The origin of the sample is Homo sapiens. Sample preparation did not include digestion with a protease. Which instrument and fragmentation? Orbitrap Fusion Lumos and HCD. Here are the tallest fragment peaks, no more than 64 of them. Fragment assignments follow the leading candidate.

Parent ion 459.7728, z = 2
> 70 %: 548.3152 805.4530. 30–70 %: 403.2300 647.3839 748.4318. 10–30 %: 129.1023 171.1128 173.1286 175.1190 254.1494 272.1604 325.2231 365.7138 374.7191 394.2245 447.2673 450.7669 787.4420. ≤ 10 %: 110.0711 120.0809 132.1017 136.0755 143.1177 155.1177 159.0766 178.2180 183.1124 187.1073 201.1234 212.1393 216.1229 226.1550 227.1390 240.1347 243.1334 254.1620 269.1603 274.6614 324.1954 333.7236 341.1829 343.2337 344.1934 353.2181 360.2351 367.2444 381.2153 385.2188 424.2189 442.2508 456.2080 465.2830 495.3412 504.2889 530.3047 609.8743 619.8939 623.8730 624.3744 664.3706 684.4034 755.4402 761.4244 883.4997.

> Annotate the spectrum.
a2+ at 143.1177, int GT at 159.0766, b2+ at 171.1128, int TV-CO at 173.1286, y1+ at 175.1190, int TV-H2O at 183.1124, int TV at 201.1234, b3-H2O+ at 254.1494, b3+ at 272.1604, y5++ at 274.6614, y6++ at 324.1954, b4-H2O+ at 353.2181, y3+ at 360.2351, y7-H2O++ at 365.7138, y7++ at 374.7191, y8-H2O++ at 394.2245, y8++ at 403.2300, y4+ at 447.2673, precursor-H2O++ at 450.7669, y5-H2O+ at 530.3047, y5+ at 548.3152, y6+ at 647.3839, y7+ at 748.4318, y8-H2O+ at 787.4420, y8+ at 805.4530

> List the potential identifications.
IGTVTSGKR
Chance of being right: 0.99

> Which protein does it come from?
Antithrombin-III (SERPINC1, P01008), residues 6 to 14.

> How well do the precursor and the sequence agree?
The error is +1.8 ppm relative to the theoretical m/z of 459.7720.